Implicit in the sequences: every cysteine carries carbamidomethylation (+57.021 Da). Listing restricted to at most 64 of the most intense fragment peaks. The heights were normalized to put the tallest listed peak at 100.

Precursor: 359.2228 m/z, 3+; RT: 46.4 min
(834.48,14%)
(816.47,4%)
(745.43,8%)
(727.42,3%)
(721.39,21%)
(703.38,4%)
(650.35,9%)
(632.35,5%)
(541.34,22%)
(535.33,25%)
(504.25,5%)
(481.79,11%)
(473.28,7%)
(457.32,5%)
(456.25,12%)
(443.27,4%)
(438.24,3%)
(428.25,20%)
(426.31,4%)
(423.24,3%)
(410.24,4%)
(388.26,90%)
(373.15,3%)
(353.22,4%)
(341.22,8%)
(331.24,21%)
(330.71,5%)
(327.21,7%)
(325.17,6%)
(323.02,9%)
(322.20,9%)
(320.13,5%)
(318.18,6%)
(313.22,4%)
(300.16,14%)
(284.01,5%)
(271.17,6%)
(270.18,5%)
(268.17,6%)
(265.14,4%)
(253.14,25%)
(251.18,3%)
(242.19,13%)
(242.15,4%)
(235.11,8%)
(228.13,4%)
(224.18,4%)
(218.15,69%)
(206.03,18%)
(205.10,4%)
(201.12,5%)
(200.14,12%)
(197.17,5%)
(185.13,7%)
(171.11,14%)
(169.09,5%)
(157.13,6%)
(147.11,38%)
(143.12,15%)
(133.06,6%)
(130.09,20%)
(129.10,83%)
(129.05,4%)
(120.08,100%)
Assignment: LKLADFGLAK
Certainty: almost certain
Modifications: none
Theoretical neutral mass: 1074.6437 Da
Explained intensity: 80%
Bond coverage: 9 of 9
Residues whose order the peaks leave open: none
Fragment ions: 120.08 imm F, 388.26 y4, 129.10 y1-H2O, 218.15 y2, 147.11 y1, 535.33 y5, 541.34 b5, 721.39 y7, 331.24 y3, 130.09 y1-NH3, 428.25 KLAD internal, 143.12 GL-CO internal, 834.48 y8, 171.11 GL internal, 300.16 LAD internal, 242.19 b2, 200.14 y2-H2O, 481.79 y9(2+), 650.35 y6, 745.43 b7, 473.28 y9-NH3(2+), 185.13 LA internal, 268.17 y5(2+), 157.13 LA-CO internal, 318.18 FGL internal, 271.17 b5(2+), 201.12 y2-NH3, 320.13 DFG internal, 632.35 y6-H2O, 426.31 b4, 313.22 y3-H2O, 224.18 b2-H2O, 353.22 precursor-H2O(3+), 816.47 y8-H2O, 703.38 y7-H2O, 242.15 GLA internal, 205.10 FG internal, 727.42 b7-H2O

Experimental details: In terms of species, the sample is from Homo sapiens. Tandem mass spectra were obtained by HCD.